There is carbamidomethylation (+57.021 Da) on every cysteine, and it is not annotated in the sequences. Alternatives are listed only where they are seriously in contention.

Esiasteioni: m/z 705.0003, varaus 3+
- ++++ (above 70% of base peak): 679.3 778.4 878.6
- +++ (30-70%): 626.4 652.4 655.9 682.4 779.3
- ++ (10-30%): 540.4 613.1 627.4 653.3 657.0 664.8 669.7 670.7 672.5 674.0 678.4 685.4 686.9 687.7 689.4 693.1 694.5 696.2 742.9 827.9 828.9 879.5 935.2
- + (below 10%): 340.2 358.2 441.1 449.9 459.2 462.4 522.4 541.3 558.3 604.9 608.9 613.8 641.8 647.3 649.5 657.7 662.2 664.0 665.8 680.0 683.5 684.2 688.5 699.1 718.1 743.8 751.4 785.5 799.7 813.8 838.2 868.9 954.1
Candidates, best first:
1. GSGGVTVARPEGFM[Oxidation]AAM[Oxidation]TDAR 0.99
Molecular formula: C86H141N27O31S2; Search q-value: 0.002; Precursor neutral mass: 2111.979 Da
Peak annotations:
ion	m/z
b5-H2O	340.2
b5	358.2
b6	459.2
b7	558.3
y6-H2O	662.2
y12^2	664.8
y13^2	742.9
y7	751.4
y14^2	778.4
b9	785.5
y15^2	827.9
y16^2	878.6

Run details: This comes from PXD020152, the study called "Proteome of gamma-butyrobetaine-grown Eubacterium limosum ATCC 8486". The sample was taken from Eubacterium limosum. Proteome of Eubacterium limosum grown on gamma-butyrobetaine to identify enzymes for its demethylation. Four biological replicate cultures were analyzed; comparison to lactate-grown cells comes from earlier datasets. Cells lysed (RIPA, urea/thiourea), TCA precipitated, reduced, alkylated, trypsin digested; online 2D LC (high-pH C18 in 8 fractions, then low-pH C18) on Orbitrap Fusion, data-dependent MS/MS. Recorded for this sample: strain: ATCC 8486; genome: CP019962.1; material: cells; treatment: gamma-butyrobetaine as growth substrate; dose: 50 mM; medium: defined anaerobic low salt medium. Protease for the digest: trypsin. The measurements were made on Orbitrap Fusion. Fragments were measured at unit resolution, so match them within 0.5 m/z.